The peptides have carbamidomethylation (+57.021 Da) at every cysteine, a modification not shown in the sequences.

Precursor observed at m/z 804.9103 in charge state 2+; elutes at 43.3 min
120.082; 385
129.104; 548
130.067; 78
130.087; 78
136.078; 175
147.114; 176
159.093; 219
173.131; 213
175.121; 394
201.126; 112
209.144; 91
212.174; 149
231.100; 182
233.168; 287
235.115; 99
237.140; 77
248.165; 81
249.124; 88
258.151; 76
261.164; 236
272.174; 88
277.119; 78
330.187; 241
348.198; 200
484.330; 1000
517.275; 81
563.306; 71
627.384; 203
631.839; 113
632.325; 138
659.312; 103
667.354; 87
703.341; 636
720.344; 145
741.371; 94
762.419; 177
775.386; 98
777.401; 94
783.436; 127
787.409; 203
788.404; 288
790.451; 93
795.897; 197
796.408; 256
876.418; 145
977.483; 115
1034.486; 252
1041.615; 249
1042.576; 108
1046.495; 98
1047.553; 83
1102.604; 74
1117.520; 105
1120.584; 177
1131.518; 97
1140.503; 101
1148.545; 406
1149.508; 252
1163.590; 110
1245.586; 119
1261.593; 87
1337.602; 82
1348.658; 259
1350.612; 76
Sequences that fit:
* IFSINGTTEENLDR - 90%
Mods: none | Elemental formula: C68H109N19O26 | Calculated monoisotopic mass: 1607.7791 Da | Precursor error: +16.7 ppm | Cleavage: one end was not made by the enzyme | Order taken from the database: I1-F2, T8-E10, N11-D13
Fragment assignments: {"y1": 175.121, "y4": 517.275, "y7": 876.418, "y8": 977.483, "y9": 1034.486, "y10": 1148.545, "y11": 1261.593, "y12": 1348.658, "b2": 261.164, "b3": 348.198, "y10-NH3": 1131.518, "b3-H2O": 330.187, "a2": 233.168, "parent-H2O 2+": 795.897, "parent-NH3 2+": 796.408, "F immonium": 120.082}

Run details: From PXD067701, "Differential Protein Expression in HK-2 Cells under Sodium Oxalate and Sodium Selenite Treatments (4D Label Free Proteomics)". This one is from Homo sapiens. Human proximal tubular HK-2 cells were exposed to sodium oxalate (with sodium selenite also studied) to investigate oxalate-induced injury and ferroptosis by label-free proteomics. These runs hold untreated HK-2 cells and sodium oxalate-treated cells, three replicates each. Urea lysis, FASP trypsin digestion; nanoLC (EASY nLC 1200, 30 cm C18, 150 min gradient) on Q Exactive HF-X, data-dependent acquisition, HCD top 60. The sample: strain: HK-2; material: cells; treatment: sodium oxalate. Protease used: trypsin. Ions fragmented via HCD.